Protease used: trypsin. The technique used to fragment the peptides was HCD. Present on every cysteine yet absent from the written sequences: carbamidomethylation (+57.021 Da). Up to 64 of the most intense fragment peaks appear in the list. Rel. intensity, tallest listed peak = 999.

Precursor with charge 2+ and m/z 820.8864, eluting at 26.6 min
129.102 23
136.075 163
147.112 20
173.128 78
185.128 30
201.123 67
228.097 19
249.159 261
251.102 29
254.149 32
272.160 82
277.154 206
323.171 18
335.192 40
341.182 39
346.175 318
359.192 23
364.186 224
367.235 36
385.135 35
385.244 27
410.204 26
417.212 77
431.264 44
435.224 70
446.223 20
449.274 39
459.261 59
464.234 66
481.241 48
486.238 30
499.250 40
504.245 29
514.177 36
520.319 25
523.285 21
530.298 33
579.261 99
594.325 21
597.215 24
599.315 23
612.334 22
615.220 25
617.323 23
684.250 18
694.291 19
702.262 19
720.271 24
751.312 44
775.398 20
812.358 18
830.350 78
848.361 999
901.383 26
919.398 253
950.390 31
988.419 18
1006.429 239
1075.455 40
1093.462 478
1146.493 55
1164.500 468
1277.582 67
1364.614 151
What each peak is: 147.112: y1, 335.192: y3, 464.234: y4, 579.261: y5, 694.291: y6, 751.312: y7, 848.361: y8, 919.398: y9, 1006.429: y10, 1093.462: y11, 1164.500: y12, 1277.582: y13, 1364.614: y14, 277.154: b2, 364.186: b3, 129.102: y1-H2O, 446.223: y4-H2O, 830.350: y8-H2O, 901.383: y9-H2O, 988.419: y10-H2O, 1075.455: y11-H2O, 1146.493: y12-H2O, 346.175: b3-H2O, 459.261: b4-H2O, 530.298: b5-H2O, 617.323: b6-H2O, 775.398: b8-H2O, 249.159: a2, 173.128: internal-SI-CO, 185.128: internal-IA, 201.123: internal-SI, 251.102: internal-YS, 254.149: internal-SIA-H2O, 272.160: internal-SIA, 359.192: internal-SIAS, 385.135: internal-PGDD, 435.224: internal-YSIA, 514.177: internal-PGDDE, 615.220: internal-PGDDET, 136.075: imm Y
Suggested sequence: LYSIASSAPGDDETSK
Estimated confidence: 99%
Competing matches: none
Molecular formula: C69H109N17O29 | Calculated monoisotopic mass: 1639.7577 Da | Mass error: +0.3 ppm | Intensity explained: 87% | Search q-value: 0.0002 | Measured neutral mass: 1639.758 Da | Order taken from the database: L1-Y2, T14-S15